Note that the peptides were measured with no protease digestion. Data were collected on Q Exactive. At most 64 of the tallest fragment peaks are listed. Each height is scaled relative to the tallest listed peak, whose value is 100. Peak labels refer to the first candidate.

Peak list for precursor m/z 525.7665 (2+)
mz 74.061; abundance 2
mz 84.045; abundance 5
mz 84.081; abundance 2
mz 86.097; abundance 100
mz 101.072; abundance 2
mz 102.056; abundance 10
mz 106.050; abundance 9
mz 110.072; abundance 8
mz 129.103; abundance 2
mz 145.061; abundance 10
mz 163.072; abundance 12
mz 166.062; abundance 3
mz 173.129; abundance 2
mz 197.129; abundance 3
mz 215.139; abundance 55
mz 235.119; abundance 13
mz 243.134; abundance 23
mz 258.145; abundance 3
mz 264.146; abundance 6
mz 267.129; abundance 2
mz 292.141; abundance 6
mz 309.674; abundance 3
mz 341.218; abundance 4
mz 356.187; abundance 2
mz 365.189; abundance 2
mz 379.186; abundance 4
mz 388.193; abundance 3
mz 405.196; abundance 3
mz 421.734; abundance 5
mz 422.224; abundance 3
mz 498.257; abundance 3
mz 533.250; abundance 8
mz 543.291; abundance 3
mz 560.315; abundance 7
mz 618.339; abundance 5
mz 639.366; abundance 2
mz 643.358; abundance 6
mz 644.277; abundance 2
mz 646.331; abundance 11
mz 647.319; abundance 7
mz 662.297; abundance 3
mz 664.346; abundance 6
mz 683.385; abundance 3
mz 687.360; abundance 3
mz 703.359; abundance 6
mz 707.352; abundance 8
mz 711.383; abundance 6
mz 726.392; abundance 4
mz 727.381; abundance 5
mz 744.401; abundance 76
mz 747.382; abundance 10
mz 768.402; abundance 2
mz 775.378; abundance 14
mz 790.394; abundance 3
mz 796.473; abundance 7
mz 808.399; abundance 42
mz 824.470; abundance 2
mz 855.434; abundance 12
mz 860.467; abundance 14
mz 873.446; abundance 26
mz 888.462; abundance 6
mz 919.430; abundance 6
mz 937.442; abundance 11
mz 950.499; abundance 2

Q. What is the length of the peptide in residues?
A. It contains 9 residues.

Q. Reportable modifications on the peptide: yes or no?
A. Yes, the peptide bears oxidation on M4.

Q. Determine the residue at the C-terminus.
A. S, that is, serine.

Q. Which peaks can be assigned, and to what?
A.
* 106.050 = y1
* 163.072 = y2
* 560.315 = y5
* 707.352 = y6
* 808.399 = y7
* 937.442 = y8
* 243.134 = b2
* 647.319 = b5
* 775.378 = b6
* 388.193 = b6 2+
* 888.462 = b7
* 145.061 = y2-H2O
* 258.145 = y3-H2O
* 543.291 = y5-NH3
* 643.358 = y6-CH4SO
* 744.401 = y7-CH4SO
* 790.394 = y7-H2O
* 873.446 = y8-CH4SO
* 919.430 = y8-H2O
* 711.383 = b6-CH4SO
* 379.186 = b6-H2O 2+
* 215.139 = a2
* 747.382 = a6
* 860.467 = a7
* 533.250 = internal TM(ox)RQ
* 74.061 = immonium T
* 84.045 = immonium E-H2O
* 86.097 = immonium L/I
* 101.072 = immonium Q
* 102.056 = immonium E

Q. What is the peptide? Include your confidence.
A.
1. LETM(ox)RQLGS, probability 99%

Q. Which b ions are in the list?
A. b2, b5, b6 and b7.

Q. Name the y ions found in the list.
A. y1, y2, y5, y6, y7 and y8.

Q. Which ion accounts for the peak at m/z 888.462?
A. The peak at m/z 888.462 comes from b7, that is, the first 7 residues (LETMRQL), charge 1+.